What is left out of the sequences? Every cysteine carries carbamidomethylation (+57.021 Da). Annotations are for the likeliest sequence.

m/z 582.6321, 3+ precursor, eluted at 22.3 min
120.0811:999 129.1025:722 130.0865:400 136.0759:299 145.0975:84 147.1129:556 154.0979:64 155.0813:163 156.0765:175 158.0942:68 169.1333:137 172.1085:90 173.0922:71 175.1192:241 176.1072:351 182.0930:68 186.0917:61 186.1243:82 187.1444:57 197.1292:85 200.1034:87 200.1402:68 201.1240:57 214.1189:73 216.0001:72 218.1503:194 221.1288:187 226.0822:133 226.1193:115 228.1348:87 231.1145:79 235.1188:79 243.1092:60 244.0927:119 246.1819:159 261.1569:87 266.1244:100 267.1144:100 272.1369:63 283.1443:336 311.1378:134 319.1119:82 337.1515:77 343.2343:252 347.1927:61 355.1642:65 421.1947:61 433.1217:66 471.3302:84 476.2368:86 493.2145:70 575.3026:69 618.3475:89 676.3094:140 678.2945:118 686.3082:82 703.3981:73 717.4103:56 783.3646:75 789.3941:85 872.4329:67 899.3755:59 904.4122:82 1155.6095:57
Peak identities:
147.1129  y1+
246.1819  y2+
343.2343  y3+
471.3302  y4+
1155.6095  y10+
904.4122  b8+
129.1025  y1-H2O+
130.0865  y1-NH3+
231.1145  b2-H2O+
221.1288  a2+
120.0811  imm F
Best hit: FTENVNQAQQDKPVK
Reliability: 90%
Other candidates: none
PTMs: none
Bond coverage: 6 of 14
Species: Proteus mirabilis
Precursor neutral mass: 1744.874 Da
Stretches of unproven order: F1-V5, N6-A8, Q9-D11

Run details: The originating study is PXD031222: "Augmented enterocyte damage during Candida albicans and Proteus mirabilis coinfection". Organisms in this study: Candida albicans and Proteus mirabilis HI4320. Sample conditions: strain: HI4320; medium: KBM cell culture medium; treatment: none (unconditioned medium); time: 5 h. Protein cleavage by trypsin. Acquisition instrument: Q Exactive HF.